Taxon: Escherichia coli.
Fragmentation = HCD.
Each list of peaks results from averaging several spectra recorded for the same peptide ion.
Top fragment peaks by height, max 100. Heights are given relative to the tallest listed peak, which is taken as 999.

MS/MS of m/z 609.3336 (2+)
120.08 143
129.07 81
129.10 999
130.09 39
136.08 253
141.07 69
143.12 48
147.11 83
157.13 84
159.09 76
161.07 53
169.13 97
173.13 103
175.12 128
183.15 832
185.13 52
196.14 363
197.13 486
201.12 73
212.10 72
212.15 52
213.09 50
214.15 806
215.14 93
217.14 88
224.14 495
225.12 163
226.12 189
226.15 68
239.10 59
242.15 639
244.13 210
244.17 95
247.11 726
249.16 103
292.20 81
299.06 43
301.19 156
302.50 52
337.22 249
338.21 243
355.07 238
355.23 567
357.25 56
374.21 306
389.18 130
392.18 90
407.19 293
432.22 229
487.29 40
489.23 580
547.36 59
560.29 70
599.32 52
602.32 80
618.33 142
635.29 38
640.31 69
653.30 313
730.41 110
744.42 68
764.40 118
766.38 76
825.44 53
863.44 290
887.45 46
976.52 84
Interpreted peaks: 247.11 (y(2)) | 653.30 (y(5)) | 766.38 (y(6)) | 863.44 (y(7)) | 432.22 (y(7)^2) | 976.52 (y(8)) | 242.15 (b(2)) | 355.23 (b(3)) | 635.29 (y(5)-H2O) | 224.14 (b(2)-H2O) | 225.12 (b(2)-NH3) | 337.22 (b(3)-H2O) | 338.21 (b(3)-NH3) | 547.36 (b(5)-H2O) | 825.44 (b(7)-H2O) | 214.15 (a(2)) | 226.15 (KP internal) | 244.13 (DK internal) | 374.21 (PIY internal) | 392.18 (IYD internal) | 407.19 (YDK internal) | 487.29 (LPIY internal) | 489.23 (PIYD internal) | 136.08 (imm. Y)
Peptide call: QLLPIYDKPM
Chance of being right: 99%
Alternative assignments: -
Modified residues: none
Chemical formula: C57H92N12O15S
Bonds covered: 5 of 9
Order taken from the database: Q1-L2, Y6-K8, P9-M10